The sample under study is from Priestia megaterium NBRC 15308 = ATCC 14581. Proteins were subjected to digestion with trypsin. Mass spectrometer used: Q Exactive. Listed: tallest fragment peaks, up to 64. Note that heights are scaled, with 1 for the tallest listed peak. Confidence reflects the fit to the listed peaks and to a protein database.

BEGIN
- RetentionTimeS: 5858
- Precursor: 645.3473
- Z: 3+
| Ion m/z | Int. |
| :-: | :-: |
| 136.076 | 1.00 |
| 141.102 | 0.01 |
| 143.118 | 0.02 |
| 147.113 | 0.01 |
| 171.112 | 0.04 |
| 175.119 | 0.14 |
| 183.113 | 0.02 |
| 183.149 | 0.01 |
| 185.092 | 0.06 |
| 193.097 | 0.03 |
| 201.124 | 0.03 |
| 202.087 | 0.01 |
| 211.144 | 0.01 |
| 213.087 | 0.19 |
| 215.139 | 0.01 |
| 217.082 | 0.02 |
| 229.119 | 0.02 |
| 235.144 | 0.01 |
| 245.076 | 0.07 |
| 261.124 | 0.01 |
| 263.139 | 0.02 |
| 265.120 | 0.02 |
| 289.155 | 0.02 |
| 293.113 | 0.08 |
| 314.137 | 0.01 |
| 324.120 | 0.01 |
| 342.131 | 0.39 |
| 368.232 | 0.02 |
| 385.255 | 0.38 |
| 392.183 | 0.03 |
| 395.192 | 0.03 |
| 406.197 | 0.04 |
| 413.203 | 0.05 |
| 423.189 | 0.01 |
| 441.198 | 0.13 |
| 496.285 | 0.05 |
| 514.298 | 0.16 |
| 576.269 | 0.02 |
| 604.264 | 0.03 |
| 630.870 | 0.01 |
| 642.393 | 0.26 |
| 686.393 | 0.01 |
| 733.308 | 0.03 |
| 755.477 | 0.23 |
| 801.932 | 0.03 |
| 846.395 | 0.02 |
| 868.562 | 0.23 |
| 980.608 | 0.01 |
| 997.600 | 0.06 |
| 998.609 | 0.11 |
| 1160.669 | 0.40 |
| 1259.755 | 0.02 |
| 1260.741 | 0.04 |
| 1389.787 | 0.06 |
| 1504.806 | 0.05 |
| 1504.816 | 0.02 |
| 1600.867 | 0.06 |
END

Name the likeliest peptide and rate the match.
LGYPDEVYELLKEPLR - secure, 99%

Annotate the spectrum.
136.076 [Y immonium], 1160.669 [y9], 342.131 [int(PDE)], 385.255 [y3], 642.393 [y5], 868.562 [y7], 755.477 [y6], 213.087 [int(PD)], 514.298 [y4], 175.119 [y1], 441.198 [int(PDEV)], 293.113 [int(YE)], 245.076 [int(DE)], 997.600 [y8], 1600.867 [y13], 185.092 [int(PD-CO)], 496.285 [y4-H2O], 171.112 [b2], 406.197 [int(YEL)], 392.183 [int(EVY)], 733.308 [int(PDEVYE)], 604.264 [int(PDEVY)], 201.124 [int(EV-CO)], 143.118 [a2], 229.119 [int(EV)], 368.232 [y3-NH3], 265.120 [int(YE-CO)], 217.082 [int(DE-CO)], 263.139 [int(VY)], 211.144 [int(PL)], 183.149 [int(PL-CO)], 261.124 [int(YP)], 235.144 [int(VY-CO)], 324.120 [int(PDE-H2O)]

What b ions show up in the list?
b2.

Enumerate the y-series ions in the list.
y1, y3, y4, y5, y6, y7, y8, y9 and y13.